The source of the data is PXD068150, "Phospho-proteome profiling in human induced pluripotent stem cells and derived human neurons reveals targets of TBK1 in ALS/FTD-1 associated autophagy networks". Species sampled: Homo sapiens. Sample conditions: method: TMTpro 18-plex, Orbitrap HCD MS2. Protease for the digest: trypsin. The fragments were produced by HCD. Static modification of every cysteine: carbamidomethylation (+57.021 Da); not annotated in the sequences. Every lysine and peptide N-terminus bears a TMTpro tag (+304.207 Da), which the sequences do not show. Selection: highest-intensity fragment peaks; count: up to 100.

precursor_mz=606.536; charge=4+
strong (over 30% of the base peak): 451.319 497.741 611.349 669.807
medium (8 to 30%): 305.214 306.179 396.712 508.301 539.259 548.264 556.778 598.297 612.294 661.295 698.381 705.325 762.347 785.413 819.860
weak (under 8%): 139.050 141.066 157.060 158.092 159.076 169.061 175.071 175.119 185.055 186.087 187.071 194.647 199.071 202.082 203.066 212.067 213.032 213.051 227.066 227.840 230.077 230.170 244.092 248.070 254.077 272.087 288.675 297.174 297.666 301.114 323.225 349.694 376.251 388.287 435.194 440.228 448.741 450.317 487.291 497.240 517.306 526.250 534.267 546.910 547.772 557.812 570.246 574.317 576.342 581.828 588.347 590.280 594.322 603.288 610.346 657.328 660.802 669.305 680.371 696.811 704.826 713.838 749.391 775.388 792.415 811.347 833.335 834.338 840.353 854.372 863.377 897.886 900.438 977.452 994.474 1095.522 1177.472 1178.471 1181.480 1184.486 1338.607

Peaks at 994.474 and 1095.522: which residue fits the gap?
The spacing of 101.048 matches threonine (T), whose residue mass is 101.048.

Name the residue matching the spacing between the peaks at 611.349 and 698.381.
For a gap of 87.032, the match is serine (S), with residue mass 87.032.

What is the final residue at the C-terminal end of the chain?
K = lysine.

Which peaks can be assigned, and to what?
y1: 451.319
y2: 611.349
y2^2+: 306.179
y3: 698.381
y3^2+: 349.694
y4: 785.413
y5: 900.438
b2: 576.342
b2^2+: 288.675
b4: 792.415
b4^2+: 396.712
b5^2+: 440.228
b6: 994.474
b6^2+: 497.741
b7: 1095.522
b7^2+: 548.264
b8^2+: 612.294
b9: 1338.607
b9^2+: 669.807
b10^2+: 705.325
b11^2+: 762.347
b12^2+: 819.860
b13^2+: 863.377
y2-NH3: 594.322
y2-NH3^2+: 297.666
y3-H2O: 680.371
b4-NH3: 775.388
b6-NH3: 977.452
b7-H2O^2+: 539.259
b8-H2O^2+: 603.288
b9-H2O^2+: 660.802
b9-NH3^2+: 661.295
b10-NH3^2+: 696.811
b12-NH3^2+: 811.347
b13-H2O^2+: 854.372
b14-H2O^2+: 897.886
internal SS-H2O: 157.060
internal AN-CO: 158.092
internal DA-CO: 159.076
internal SS: 175.071
internal DS-H2O: 185.055
internal AN: 186.087
internal DA: 187.071
internal ND-CO: 202.082
internal DS: 203.066
internal ND: 230.077
internal QD: 244.092
internal SC: 248.070
internal DAN: 301.114
whole tag: 305.214

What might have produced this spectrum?
RDTDSDTQDANDSSCK
Chance of being right: 0.99

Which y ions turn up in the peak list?
y1, y2, y3, y4 and y5.

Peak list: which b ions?
b2, b4, b5, b6, b7, b8, b9, b10, b11, b12 and b13.